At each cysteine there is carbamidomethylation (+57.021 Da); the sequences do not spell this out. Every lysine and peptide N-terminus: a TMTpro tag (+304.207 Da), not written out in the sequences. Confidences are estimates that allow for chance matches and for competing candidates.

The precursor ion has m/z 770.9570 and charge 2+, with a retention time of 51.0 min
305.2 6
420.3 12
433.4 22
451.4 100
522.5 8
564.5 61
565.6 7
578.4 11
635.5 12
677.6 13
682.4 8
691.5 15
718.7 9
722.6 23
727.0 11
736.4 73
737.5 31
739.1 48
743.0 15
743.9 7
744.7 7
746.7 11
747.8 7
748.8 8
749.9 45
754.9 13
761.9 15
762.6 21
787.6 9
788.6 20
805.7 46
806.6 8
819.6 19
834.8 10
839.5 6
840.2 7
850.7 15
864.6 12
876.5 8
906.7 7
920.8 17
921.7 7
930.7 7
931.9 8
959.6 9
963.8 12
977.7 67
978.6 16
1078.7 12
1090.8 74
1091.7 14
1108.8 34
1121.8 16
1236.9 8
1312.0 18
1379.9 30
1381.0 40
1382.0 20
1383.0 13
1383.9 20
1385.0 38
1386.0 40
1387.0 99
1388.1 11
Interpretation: QMGDQLIK
Certainty: 99%
Next best: none
Chemical formula: C55[13C]14H119N13[15N]4O19S
Theoretical neutral mass: 1539.8940 Da
Precursor mass error: +3.5 ppm
Matched intensity: 43%
Bond coverage: 6 of 7
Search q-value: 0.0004
Protein match: Nesprin-2 (SYNE2, Q8WXH0)
Taxon: Homo sapiens
Measured neutral mass: 1539.899 Da
Residues whose order the peaks leave open: G3-D4
Fragment ions:
b1 433.4
y1 451.4
y2 564.5
y2 isotope 565.6
y3 677.6
b4 736.4
b4 isotope 737.5
precursor-H2O++ 761.9
y4-NH3 788.6
y4 805.7
y4 isotope 806.6
b5 864.6
b6-H2O 959.6
y6 977.7
y6 isotope 978.6
b7 1090.8
y7 1108.8

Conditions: Organism(s): Homo sapiens. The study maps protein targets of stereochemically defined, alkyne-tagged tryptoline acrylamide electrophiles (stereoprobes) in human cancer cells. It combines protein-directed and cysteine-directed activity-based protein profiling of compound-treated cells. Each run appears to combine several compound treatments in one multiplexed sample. Sample details: strain: Ramos; material: cells. The digest was prepared with trypsin. MS/MS fragmentation: CID. Expect fragment mass errors of up to 0.5 m/z.